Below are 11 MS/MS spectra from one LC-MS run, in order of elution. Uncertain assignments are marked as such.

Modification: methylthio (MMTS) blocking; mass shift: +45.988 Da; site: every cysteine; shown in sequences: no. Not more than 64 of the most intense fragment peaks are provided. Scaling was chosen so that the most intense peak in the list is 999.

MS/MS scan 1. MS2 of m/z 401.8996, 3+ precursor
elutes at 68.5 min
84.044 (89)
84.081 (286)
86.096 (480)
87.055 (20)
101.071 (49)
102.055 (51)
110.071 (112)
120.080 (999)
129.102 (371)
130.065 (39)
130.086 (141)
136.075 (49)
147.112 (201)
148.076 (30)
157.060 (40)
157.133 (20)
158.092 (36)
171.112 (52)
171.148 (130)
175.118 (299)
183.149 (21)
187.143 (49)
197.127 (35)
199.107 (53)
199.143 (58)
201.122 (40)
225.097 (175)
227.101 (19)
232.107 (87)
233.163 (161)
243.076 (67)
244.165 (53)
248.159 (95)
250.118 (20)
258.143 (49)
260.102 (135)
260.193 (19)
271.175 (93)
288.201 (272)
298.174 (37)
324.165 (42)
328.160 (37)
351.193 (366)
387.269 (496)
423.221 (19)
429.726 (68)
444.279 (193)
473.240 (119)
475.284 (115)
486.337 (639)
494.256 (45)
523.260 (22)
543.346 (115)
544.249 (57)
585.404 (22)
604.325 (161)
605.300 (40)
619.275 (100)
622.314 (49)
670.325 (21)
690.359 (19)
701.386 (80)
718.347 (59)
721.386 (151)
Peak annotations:
84.081	immonium K-NH3
86.096	immonium L/I
87.055	immonium N
120.080	immonium F
158.092	y1-NH3
171.148	int(VV-CO)
175.118	y1
199.143	int(VV)
271.175	y2-NH3
288.201	y2
387.269	y3
486.337	y4
544.249	b5-H2O
585.404	y5
619.275	b6
718.347	b7
Match: FKGNN(deam)GVVVLR (prob. 80%); FKGN(deam)NGVVVLR (prob. 20%)
Localization is not certain.
Protein: 26S proteasome regulatory subunit RPN2 (RPN2, P32565); Precursor neutral mass: 1202.677 Da

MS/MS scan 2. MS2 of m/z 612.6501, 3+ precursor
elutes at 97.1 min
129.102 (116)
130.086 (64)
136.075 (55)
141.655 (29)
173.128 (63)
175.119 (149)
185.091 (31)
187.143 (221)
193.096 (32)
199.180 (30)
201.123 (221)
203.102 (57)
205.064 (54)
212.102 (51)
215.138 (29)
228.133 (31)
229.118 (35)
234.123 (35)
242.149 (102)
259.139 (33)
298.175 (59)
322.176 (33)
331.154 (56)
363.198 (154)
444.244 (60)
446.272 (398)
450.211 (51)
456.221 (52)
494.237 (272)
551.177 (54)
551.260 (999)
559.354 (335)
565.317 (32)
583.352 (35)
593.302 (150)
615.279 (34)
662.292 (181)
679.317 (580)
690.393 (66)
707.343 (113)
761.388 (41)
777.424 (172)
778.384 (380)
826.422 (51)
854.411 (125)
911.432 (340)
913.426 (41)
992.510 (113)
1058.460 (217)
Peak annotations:
175.119	y1
185.091	b2-H2O
203.102	b2
298.175	b3-H2O
444.244	b4
446.272	y4
559.354	y5
690.393	y6
777.424	y7
913.426	b9-NH3
992.510	y9
Match: TTLQPNSTSQSMIGTLR via the M+1 peak (prob. 98%)
Formula: C75H131N23O28S; Bond coverage: 8 of 16; Protein: Manganese transporter SMF2 (SMF2, P38778); Precursor neutral mass: 1834.928 Da (M+1 peak)

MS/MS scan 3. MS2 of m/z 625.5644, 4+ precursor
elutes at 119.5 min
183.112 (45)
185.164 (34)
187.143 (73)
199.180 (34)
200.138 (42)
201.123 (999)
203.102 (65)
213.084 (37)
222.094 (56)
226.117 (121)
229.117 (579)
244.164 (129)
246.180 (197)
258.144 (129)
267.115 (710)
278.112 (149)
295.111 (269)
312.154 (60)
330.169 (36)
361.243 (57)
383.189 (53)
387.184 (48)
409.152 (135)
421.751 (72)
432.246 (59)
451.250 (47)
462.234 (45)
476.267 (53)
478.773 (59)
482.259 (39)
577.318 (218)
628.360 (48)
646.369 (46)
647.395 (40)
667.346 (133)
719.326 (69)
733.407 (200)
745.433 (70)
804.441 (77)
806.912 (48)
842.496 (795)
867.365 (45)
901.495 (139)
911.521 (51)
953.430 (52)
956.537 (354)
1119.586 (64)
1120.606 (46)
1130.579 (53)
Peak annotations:
183.112	b2-H2O
201.123	b2
246.180	y2
258.144	b3
387.184	b4
462.234	y8(2+)
Match: LSGEGPFTVKFKHM(ox)DYDGNIVK via the M+1 peak (prob. 45%); other (prob. 55%)
Precursor neutral mass: 2498.228 Da (M+1 peak)

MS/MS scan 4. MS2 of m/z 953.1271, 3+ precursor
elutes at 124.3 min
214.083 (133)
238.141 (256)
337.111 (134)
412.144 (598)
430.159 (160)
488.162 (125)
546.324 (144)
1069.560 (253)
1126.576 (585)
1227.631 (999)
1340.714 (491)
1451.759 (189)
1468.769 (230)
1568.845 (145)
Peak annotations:
430.159	b5-H2O
488.162	int(ENDE)
546.324	y5
1069.560	y10
1126.576	y11
1227.631	y12
1340.714	y13
1468.769	y14
Match: ESSSGLENDEEIVQLTGN(deam)GHTIVNSVK (prob. 55%); other (prob. 45%)
Precursor neutral mass: 2856.359 Da

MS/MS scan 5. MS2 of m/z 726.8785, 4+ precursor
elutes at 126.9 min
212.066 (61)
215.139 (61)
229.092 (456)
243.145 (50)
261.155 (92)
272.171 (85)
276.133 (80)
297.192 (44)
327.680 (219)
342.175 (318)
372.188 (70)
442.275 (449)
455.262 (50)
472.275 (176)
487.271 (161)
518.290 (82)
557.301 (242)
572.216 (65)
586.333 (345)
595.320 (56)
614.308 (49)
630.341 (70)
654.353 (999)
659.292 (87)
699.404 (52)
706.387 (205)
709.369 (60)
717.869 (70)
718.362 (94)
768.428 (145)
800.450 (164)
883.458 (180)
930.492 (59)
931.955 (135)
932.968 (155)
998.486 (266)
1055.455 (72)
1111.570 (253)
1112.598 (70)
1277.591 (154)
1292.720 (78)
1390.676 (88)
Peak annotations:
215.139	int(IT)
243.145	int(NK)
272.171	y2
276.133	int(FQ)
327.680	y6(2+)
442.275	y4
487.271	b4
557.301	y5
572.216	int(PTDEE)
586.333	b5
654.353	y6
931.955	b17(2+)
Match: IMNKVPAITSHVPTDEELFQPN(deam)GIPR (prob. 90%)
Formula: C129H206N34O40S; Bond coverage: 7 of 25; Protein: Serine/threonine-protein phosphatase 2B catalytic subunit A2 (CMP2, P14747); Precursor neutral mass: 2903.485 Da

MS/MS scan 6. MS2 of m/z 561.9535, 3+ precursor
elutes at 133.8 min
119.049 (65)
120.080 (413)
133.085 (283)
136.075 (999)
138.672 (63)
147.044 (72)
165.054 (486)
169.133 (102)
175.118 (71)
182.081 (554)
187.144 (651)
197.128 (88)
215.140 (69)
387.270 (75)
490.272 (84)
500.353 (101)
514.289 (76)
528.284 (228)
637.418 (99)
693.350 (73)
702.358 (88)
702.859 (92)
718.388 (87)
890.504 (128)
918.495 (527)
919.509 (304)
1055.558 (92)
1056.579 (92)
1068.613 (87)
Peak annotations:
120.080	immonium F
136.075	immonium Y
182.081	y1
490.272	b4
528.284	b9(2+)
693.350	b12-H2O(2+)
702.358	b12(2+)
702.859	b12(2+)+i
718.388	b6
890.504	a8
918.495	b8
1055.558	b9
Match: RGLYLDSLHFSNVY (prob. 90%)
Formula: C78H114N20O22; Bond coverage: 6 of 13; Protein: Protein ECM21 (ECM21, P38167); Precursor neutral mass: 1682.839 Da

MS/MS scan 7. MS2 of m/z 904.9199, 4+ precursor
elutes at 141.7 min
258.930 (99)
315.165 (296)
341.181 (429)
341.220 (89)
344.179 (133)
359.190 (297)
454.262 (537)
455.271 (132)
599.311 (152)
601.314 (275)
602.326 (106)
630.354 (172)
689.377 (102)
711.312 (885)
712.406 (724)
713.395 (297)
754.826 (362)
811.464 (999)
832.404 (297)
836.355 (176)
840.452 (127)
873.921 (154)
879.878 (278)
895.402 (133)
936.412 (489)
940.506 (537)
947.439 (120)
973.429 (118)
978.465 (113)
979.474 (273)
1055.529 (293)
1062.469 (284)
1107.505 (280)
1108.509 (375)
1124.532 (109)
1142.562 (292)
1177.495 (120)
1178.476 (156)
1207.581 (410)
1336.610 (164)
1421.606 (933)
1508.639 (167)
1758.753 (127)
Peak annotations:
341.181	y3-NH3
599.311	b5
630.354	y6
711.312	y13(2+)
712.406	b6
754.826	y14(2+)
811.464	b7
832.404	y8
836.355	y15(2+)
879.878	y16(2+)
936.412	y17(2+)
940.506	b8
947.439	y9
1055.529	b9
1062.469	y10
1107.505	y20(2+)
1142.562	b10
1177.495	y11
1421.606	y13
1508.639	y14
1758.753	y16
Match: ALREEIVEN(deam)SFNDNLLSYSPFDDDSDSKGNPK (prob. 40%); other (prob. 60%)
Precursor neutral mass: 3615.650 Da

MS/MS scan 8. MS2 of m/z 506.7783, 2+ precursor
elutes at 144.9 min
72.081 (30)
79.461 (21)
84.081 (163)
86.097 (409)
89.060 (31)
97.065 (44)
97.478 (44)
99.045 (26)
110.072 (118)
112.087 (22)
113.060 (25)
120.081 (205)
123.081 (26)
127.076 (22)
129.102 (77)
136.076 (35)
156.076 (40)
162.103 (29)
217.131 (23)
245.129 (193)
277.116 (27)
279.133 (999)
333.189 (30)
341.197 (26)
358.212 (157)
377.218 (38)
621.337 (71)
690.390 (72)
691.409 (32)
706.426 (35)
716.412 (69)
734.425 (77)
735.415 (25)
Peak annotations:
84.081	immonium K-NH3
86.097	immonium L/I
120.081	immonium F
136.076	immonium Y
217.131	int(FP-CO)
245.129	int(FP)
279.133	y2
358.212	int(PFL)
377.218	b3
621.337	b5
706.426	a6
716.412	b6-H2O
734.425	b6
Match: KTFPFLPY (prob. 35%); other (prob. 65%)
Precursor neutral mass: 1011.542 Da

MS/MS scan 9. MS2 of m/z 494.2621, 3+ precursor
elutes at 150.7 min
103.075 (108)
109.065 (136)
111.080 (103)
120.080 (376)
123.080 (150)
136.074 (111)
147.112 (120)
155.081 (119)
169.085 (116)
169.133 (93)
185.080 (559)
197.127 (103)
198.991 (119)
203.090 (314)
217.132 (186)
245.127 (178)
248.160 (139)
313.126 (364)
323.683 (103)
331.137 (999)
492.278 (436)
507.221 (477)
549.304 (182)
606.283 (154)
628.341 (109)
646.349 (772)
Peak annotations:
120.080	immonium F
147.112	y1
169.133	a2
197.127	b2
248.160	y2
323.683	y6(2+)
492.278	y4
507.221	int(PFFD)
549.304	y5
606.283	b5
628.341	y6-H2O
646.349	y6
Match: VPFFDLNPGPFTK via the M+2 peak (prob. 99%)
Formula: C73H103N15O18; Bond coverage: 7 of 12; Protein: Oligopeptide transporter 1 (OPT1, P40897); Precursor neutral mass: 1479.764 Da (M+2 peak)

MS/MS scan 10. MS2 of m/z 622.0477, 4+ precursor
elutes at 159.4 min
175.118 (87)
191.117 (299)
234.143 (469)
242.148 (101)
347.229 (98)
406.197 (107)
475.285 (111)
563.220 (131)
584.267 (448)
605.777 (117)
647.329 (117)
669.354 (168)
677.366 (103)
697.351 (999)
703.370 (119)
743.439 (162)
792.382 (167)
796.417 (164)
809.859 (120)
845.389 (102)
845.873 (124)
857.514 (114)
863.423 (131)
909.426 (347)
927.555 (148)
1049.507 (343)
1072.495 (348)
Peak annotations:
234.143	y2
242.148	int(QI)
347.229	y3
406.197	int(YEI)
475.285	y4
563.220	int(FDHY)
584.267	b4
647.329	y6
669.354	a5
697.351	b5
796.417	b6
809.859	y13(2+)
909.426	y8
1072.495	y9
Match: KYYEIVAFFDHYFN(deam)GDQISK (prob. 95%)
Formula: C119H161N25O34; Bond coverage: 10 of 19; Protein: Vacuolar transporter chaperone complex subunit 4 (VTC4, P47075); Precursor neutral mass: 2484.162 Da

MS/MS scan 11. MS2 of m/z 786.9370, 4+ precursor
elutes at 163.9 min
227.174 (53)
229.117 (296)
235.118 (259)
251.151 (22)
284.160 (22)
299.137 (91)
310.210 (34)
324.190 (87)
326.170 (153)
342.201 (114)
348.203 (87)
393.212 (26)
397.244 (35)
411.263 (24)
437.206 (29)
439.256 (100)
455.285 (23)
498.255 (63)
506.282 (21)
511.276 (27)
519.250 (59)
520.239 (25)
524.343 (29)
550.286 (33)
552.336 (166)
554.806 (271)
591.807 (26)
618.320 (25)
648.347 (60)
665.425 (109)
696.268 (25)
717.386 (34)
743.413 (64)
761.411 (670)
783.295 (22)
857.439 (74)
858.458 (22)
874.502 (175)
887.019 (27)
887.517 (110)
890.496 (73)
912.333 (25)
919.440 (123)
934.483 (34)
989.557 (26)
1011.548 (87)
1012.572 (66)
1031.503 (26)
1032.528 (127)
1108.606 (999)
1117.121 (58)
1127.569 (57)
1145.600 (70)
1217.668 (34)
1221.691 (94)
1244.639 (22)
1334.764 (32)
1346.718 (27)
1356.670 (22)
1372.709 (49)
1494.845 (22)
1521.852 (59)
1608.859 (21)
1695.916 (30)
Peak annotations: no assignments
Match: unidentified
Precursor neutral mass: 3143.719 Da

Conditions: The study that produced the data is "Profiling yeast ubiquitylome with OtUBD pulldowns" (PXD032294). Derived from Saccharomyces cerevisiae. Proteolytic enzyme: trypsin. The experiment used Q Exactive as its mass spectrometer.